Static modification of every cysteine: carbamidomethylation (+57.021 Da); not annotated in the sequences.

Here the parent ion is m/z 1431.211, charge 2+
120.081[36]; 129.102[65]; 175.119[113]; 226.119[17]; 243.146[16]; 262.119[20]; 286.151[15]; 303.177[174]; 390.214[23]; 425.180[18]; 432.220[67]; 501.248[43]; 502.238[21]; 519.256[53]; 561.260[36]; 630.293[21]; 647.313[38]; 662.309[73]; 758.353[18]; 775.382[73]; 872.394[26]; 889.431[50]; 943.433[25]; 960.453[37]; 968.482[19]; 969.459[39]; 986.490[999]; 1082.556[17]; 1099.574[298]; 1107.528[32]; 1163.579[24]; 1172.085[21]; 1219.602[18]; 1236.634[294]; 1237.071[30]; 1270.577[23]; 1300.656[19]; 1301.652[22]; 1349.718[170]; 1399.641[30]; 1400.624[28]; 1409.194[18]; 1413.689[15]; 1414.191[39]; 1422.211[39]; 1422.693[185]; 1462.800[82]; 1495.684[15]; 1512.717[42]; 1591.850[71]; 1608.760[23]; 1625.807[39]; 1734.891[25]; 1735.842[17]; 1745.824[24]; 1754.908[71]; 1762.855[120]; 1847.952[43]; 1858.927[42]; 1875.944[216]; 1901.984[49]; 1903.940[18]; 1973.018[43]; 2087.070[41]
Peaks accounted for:
175.119 y1
303.177 y2
432.220 y3
561.260 y4
662.309 y5
986.490 y8
1099.574 y9
1236.634 y10
1349.718 y11
1462.800 y12
1591.850 y13
1754.908 y14
1901.984 y15
1172.085 y19^2
1300.656 y21^2
262.119 b2
390.214 b3
519.256 b4
647.313 b5
775.382 b6
889.431 b7
960.453 b8
1107.528 b9
1270.577 b10
1399.641 b11
1512.717 b12
1625.807 b13
1762.855 b14
1875.944 b15
1973.018 b16
286.151 y2-17
968.482 y8-18
969.459 y8-17
1082.556 y9-17
1219.602 y10-17
1163.579 y19-17^2
501.248 b4-18
502.238 b4-17
630.293 b5-17
758.353 b6-17
872.394 b7-17
943.433 b8-17
1495.684 b12-17
1608.760 b13-17
1745.824 b14-17
1858.927 b15-17
1847.952 a15
1422.211 parent-18^2
1422.693 parent-17^2
243.146 NK internal
120.081 immonium F
Best match: FNKEQQNAFYEILHLPNLTEEQR
Conf.: confident, 98%
Source protein: Immunoglobulin G-binding protein A (spa, P38507)
Residues: 274-296
Protein's organism: Staphylococcus aureus
Stretches of unproven order: F1-N2, N17-L18

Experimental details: Peptides were generated by digestion with trypsin. The data come from Q Exactive HF.